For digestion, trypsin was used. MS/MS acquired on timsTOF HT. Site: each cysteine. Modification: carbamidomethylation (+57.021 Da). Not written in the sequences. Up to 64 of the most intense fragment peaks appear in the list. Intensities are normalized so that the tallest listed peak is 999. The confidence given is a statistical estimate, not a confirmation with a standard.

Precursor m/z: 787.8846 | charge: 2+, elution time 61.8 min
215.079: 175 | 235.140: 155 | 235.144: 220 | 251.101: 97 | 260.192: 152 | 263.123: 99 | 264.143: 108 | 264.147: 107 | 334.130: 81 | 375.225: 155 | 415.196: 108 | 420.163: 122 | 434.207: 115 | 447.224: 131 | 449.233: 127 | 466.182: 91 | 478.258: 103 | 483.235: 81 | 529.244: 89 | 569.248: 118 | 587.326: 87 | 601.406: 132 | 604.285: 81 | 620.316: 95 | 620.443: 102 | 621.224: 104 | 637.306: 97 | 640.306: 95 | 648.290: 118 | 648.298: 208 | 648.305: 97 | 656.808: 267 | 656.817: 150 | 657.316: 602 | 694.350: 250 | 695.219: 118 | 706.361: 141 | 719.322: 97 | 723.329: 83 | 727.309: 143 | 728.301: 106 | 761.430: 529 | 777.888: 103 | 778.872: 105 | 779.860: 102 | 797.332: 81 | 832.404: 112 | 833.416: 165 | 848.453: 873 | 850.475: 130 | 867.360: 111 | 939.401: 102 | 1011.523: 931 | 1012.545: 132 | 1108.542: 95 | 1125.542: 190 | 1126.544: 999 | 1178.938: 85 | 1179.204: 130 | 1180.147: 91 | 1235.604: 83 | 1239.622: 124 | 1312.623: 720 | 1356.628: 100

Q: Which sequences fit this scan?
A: YVWDYSCLLDLK
Est. probability: 99%
Other candidates: none

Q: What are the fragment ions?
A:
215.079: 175 none | 235.140: 155 none | 235.144: 220 a(2) | 251.101: 97 internal-YS | 260.192: 152 y(2) | 263.123: 99 none | 264.143: 108 none | 264.147: 107 none | 334.130: 81 none | 375.225: 155 y(3) | 415.196: 108 none | 420.163: 122 none | 434.207: 115 none | 447.224: 131 none | 449.233: 127 none | 466.182: 91 none | 478.258: 103 none | 483.235: 81 none | 529.244: 89 none | 569.248: 118 none | 587.326: 87 none | 601.406: 132 none | 604.285: 81 none | 620.316: 95 none | 620.443: 102 none | 621.224: 104 none | 637.306: 97 none | 640.306: 95 none | 648.290: 118 none | 648.298: 208 none | 648.305: 97 y(10)-NH3(2+) | 656.808: 267 none | 656.817: 150 y(10)(2+) | 657.316: 602 none | 694.350: 250 none | 695.219: 118 none | 706.361: 141 y(11)(2+) | 719.322: 97 none | 723.329: 83 none | 727.309: 143 b(5) | 728.301: 106 none | 761.430: 529 y(6) | 777.888: 103 none | 778.872: 105 p-H2O(2+) | 779.860: 102 none | 797.332: 81 none | 832.404: 112 none | 833.416: 165 none | 848.453: 873 y(7) | 850.475: 130 none | 867.360: 111 none | 939.401: 102 none | 1011.523: 931 y(8) | 1012.545: 132 none | 1108.542: 95 y(9)-H2O | 1125.542: 190 none | 1126.544: 999 y(9) | 1178.938: 85 none | 1179.204: 130 none | 1180.147: 91 none | 1235.604: 83 none | 1239.622: 124 none | 1312.623: 720 y(10) | 1356.628: 100 none